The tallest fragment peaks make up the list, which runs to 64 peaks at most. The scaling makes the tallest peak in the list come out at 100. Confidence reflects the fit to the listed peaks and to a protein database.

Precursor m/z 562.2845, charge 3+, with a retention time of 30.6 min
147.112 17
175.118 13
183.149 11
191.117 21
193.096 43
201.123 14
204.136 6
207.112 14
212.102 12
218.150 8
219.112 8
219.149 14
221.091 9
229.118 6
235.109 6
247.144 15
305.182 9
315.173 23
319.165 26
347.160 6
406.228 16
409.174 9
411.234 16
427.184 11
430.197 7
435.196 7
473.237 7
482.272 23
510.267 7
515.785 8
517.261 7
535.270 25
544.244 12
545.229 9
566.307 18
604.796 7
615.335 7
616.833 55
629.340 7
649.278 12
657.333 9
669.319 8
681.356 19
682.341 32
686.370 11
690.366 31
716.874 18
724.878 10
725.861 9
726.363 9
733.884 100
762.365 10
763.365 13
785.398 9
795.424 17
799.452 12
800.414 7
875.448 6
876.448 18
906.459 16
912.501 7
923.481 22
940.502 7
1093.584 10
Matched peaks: y1 = 147.11, a2 = 191.12, y2-NH3 = 201.12, y2 = 218.15, b2 = 219.11, y3 = 305.18, y4 = 406.23, y9-NH3++ = 510.27, y5-H2O = 517.26, y5 = 535.27, b6 = 649.28, y6 = 682.34, b7 = 762.37, y7 = 795.42, y8-NH3 = 906.46, y8 = 923.48, y10 = 1093.58
First choice: FAGQM(cam)GIQLFETSAK
Conf.: tentative, 60%
Competing matches: (cam)-FAGQMGIQLFETSAK [speculative, 15%]; none of these [speculative, 25%]
Localization is not certain.
Neutral mass: 1683.832 Da

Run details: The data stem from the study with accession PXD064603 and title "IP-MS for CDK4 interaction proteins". organism=Homo sapiens. The sample: strain: HEK-293T; material: cells; genotype: Flag empty vector; treatment: anti-Flag immunoprecipitation; time: 48 h after transfection; extract: Flag M2-agarose pull-down, SDS-PAGE. Protein cleavage by trypsin. Instrument = Orbitrap Fusion Lumos; fragmentation = HCD.